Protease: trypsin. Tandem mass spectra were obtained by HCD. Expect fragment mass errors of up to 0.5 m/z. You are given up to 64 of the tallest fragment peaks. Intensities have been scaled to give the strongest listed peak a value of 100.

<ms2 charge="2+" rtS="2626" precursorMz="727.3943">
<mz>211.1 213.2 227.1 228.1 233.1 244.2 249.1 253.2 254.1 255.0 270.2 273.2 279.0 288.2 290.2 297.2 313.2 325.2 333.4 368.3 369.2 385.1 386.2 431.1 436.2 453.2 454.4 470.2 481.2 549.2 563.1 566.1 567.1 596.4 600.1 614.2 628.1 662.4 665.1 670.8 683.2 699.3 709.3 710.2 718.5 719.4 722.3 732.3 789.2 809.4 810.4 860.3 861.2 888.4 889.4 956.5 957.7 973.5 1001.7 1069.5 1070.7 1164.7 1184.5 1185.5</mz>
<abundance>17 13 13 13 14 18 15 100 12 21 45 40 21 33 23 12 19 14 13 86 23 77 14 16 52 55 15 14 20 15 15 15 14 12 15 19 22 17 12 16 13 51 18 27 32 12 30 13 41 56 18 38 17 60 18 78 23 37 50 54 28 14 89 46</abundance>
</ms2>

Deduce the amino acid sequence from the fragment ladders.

The precursor is at m/z 727.3943, its charge is 2+, and its neutral mass is 1452.774 Da.

From a start of water plus a proton (19.018), the y ions read from the C-terminal end:
y2 290.2: +271.2 = a gap that could be D + R
y3 453.2: +163.0 = Y
y4 566.1: +112.9 = L/I
y5 665.1: +99.0 = V
y6 722.3: +57.2 = G
y7 809.4: +87.1 = S
y8 956.5: +147.1 = F
y9 1069.5: +113.0 = L/I
y10 1184.5: +115.0 = D
MH+ exceeds the last y ion by 269.3, corresponding to a gap that could be L/I + R

Reading from the N-terminal end, the b series starts at a proton (1.007):
b2 270.2: +269.2 = a gap that could be L/I + R
b3 385.1: +114.9 = D
b ion 732.3: +347.2 = unidentified residues
b ion 789.2: +56.9 = G
b ion 888.4: +99.2 = V
b ion 1001.7: +113.3 = L/I
b ion 1164.7: +163.0 = Y
MH+ minus water minus the last b ion: 271.1 = a gap that could be D + R

The steps fix <269.2>DLFSGVLY<271.2>, where a mass stands for residues that they leave open. Any L could be I.

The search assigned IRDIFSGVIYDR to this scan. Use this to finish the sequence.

Gap 269.2 -> IR (269.185)
Gap 271.2 -> DR (271.128)
Whole peptide: calculated 1452.773 Da, measured 1452.774.

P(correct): 99%
Matched peaks: 290.2 y2+ +DR, 453.2 y3+ +Y, 566.1 y4+ +I, 665.1 y5+ +V, 722.3 y6+ +G, 809.4 y7+ +S, 956.5 y8+ +F, 1069.5 y9+ +I, 1184.5 y10+ +D, 670.8 y11++ +R, 270.2 b2+ +IR, 385.1 b3+ +D, 732.3 b6+ +IFS, 789.2 b7+ +G, 888.4 b8+ +V, 1001.7 b9+ +I, 1164.7 b10+ +Y, 549.2 y4-NH3+, 253.2 b2-NH3+, 481.2 b4-NH3+, 470.2 a4+, 718.5 parent-H2O++, 386.2 b3+ isotope, 454.4 y3+ isotope, 810.4 y7+ isotope, 889.4 b8+ isotope, 1070.7 y9+ isotope, 1185.5 y10+ isotope